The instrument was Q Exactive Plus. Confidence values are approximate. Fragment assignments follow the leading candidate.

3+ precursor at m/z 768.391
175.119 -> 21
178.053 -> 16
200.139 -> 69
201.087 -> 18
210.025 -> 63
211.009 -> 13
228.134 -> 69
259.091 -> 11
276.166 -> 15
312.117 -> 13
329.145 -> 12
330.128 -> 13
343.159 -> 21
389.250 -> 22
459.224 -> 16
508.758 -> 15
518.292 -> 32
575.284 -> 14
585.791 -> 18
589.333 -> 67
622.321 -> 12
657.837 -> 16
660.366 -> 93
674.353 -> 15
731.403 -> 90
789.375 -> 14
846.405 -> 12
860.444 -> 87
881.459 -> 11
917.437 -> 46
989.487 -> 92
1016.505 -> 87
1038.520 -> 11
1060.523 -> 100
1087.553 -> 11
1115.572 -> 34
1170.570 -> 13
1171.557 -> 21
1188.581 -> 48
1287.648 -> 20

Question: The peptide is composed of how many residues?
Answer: Residue count: 21.

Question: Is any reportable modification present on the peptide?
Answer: Yep: oxidation on M5.

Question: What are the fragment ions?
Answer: 175.119 y1 +R, 276.166 y2 +T, 389.250 y3 +I, 518.292 y4 +E, 589.333 y5 +A, 660.366 y6 +A, 731.403 y7 +A, 860.444 y8 +E, 989.487 y9 +E, 1060.523 y10 +A, 1188.581 y11 +Q, 1287.648 y12 +V, 1038.520 y19^2, 228.134 b2 +NL, 343.159 b3 +D, 846.405 b7, 917.437 b8 +A, 459.224 b8^2, 1016.505 b9 +V, 508.758 b9^2, 1115.572 b10 +V, 622.321 b11^2 +Q, 657.837 b12^2 +A, 1170.570 y11-H2O, 1171.557 y11-NH3, 585.791 y11-H2O^2, 200.139 a2, 201.087 int(EA), 259.091 int(EE), 312.117 int(AEE-H2O), 329.145 int(QAE), 330.128 int(AEE)

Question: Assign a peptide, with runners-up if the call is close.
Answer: NLDVM[+15.9949]KEAVVQAEEAAAEITR (confidence 99%)

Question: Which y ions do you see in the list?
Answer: y1, y2, y3, y4, y5, y6, y7, y8, y9, y10, y11, y12 and y19.

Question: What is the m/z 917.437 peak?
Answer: The peak at m/z 917.437 is b8: the first 8 residues (NLDVMKEA), charge 1+.

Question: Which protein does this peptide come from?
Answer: Nucleolar protein 56 (Nop56, Q9D6Z1), residues 417 to 437.

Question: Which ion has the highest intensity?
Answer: The signal at m/z 1060.523 is annotated y10: the last 10 residues (AEEAAAEITR), charge 1+.